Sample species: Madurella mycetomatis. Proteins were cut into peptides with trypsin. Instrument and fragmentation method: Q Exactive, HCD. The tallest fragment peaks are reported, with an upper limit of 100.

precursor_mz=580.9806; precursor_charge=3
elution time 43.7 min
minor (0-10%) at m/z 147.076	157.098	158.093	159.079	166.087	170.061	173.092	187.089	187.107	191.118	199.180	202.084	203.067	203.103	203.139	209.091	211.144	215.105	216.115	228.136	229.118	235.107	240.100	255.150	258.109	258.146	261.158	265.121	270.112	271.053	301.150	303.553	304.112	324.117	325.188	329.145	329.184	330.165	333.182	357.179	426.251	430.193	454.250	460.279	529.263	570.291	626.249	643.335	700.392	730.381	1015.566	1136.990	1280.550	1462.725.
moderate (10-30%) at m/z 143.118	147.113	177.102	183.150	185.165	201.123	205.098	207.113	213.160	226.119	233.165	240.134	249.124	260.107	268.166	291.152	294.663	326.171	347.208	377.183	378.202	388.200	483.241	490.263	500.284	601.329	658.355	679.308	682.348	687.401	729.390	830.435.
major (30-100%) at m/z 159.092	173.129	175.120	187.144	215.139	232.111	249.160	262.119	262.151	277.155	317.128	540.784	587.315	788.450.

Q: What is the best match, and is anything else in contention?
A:
#1 SLEKPIGWTAAPLDSR: very strong

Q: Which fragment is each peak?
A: 158.093: y1-NH3; 159.092: imm(W); 173.129: a2; 175.120: y1; 201.123: b2; 240.134: internal AAP; 262.151: y2; 268.166: internal PIG; 326.171: internal PLD; 330.165: b3; 377.183: y3; 490.263: y4; 570.291: y5-NH3; 587.315: y5; 658.355: y6; 729.390: y7; 830.435: y8